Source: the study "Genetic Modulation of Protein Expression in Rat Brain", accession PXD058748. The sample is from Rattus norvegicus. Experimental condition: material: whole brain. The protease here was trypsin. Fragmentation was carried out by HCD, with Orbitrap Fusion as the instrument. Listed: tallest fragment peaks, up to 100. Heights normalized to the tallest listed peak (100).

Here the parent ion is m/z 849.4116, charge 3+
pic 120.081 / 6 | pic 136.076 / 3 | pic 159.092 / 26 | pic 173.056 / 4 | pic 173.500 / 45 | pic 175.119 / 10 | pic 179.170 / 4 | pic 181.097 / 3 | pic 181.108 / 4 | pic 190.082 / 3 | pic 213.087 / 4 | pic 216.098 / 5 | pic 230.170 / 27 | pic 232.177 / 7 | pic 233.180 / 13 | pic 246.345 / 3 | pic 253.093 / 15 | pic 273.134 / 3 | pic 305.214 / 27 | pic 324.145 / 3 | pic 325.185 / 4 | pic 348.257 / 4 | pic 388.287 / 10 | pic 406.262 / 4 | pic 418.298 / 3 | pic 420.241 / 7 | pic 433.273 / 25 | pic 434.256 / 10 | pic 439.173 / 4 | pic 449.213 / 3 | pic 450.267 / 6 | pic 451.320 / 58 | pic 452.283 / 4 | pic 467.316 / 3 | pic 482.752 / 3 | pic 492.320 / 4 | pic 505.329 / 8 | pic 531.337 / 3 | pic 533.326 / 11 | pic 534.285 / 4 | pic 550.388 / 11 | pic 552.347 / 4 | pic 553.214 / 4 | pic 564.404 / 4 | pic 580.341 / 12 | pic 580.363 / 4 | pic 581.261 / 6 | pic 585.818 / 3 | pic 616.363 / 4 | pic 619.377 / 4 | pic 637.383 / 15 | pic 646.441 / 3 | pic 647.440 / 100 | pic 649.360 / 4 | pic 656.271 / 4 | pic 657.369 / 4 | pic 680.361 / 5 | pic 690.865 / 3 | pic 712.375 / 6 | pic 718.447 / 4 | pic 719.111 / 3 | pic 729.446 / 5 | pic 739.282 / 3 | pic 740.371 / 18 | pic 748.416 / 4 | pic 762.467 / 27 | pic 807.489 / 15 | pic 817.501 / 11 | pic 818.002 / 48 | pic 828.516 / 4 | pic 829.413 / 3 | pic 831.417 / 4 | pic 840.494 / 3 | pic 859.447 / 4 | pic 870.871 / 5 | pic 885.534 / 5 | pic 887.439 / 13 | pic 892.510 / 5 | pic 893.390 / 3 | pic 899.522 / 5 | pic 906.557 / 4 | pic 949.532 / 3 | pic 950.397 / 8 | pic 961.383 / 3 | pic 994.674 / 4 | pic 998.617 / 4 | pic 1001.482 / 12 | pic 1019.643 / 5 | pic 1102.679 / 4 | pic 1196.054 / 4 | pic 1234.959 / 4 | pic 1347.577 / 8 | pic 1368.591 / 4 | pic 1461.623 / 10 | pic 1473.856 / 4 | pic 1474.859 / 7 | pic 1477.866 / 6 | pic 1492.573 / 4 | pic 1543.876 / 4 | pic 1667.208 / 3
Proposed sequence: (+304.21)-QFC(+57.02)FNC(+57.02)GENWHDPVK(+304.21)
Conf.: very high
Alternative assignments: none
Chemical formula: C101[13C]14H166N26[15N]4O31S2; Calculated mass: 2545.2128 Da; Precursor error: +0.1 ppm; Bonds covered: 12 of 14; From protein: RBR-type E3 ubiquitin transferase (Arih1, A0A8I5ZSJ6); Residues: 300-314; Protein's organism: Rattus norvegicus; Precursor neutral mass: 2545.213 Da; Residues the ladder does not order: C6-E8
Fragment assignments: y_3 at 647.440; y_1 at 451.320; y_4 at 762.467; whole tag at 305.214; imm W at 159.092; b_1 at 433.273; b_3 at 740.371; b_4 at 887.439; b_2 at 580.341; b_5 at 1001.482; y_2 at 550.388; b_9 at 1461.623; b_12²⁺ at 950.397; b_8 at 1347.577; imm F at 120.081; a_3 at 712.375; y_5²⁺ at 450.267; y_5 at 899.522; NWHD internal at 553.214; a_2 at 552.347; WHD internal at 439.173; a_4 at 859.447; HDPV internal at 449.213
Another precursor seems to contribute: (+304.21)-EVM(+15.99)IVGIGEK(+304.21), charge 2, m/z 850.00; its peaks: b_2 at 533.326; y_2 at 580.363; y_3 at 637.383; b_3 at 680.361; y_5 at 807.489; b_5 at 892.510; y_6 at 906.557; b_6 at 949.532; y_7 at 1019.643